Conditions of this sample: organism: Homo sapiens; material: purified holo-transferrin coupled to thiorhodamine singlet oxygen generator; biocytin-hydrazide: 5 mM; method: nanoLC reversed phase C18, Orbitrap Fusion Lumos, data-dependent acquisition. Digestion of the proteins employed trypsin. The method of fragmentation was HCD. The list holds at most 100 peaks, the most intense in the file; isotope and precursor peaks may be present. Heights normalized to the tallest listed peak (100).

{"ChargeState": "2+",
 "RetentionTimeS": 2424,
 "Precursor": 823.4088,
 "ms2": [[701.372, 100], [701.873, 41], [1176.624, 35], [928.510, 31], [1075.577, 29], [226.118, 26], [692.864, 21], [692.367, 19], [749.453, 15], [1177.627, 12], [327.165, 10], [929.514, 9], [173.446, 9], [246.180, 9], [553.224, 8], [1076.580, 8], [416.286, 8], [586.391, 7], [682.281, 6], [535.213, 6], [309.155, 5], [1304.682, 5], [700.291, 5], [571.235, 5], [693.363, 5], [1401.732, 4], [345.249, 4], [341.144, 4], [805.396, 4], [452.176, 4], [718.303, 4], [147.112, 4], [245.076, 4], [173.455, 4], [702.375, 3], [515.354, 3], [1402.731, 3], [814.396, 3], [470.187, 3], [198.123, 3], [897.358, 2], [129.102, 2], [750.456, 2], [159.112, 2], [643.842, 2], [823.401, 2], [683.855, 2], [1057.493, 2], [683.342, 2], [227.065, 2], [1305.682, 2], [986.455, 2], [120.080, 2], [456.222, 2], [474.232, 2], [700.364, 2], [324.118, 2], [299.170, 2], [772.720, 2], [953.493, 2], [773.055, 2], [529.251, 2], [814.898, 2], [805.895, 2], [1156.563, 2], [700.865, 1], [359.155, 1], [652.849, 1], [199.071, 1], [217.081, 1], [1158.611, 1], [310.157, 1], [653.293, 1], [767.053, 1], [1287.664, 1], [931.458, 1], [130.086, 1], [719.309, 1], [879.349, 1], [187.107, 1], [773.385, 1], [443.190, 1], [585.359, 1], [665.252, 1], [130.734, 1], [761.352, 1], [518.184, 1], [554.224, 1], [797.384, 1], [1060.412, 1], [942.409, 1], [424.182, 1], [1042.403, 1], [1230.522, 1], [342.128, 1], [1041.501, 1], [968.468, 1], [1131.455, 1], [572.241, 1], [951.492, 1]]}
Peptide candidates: unidentified
Observed mass: 1644.803 Da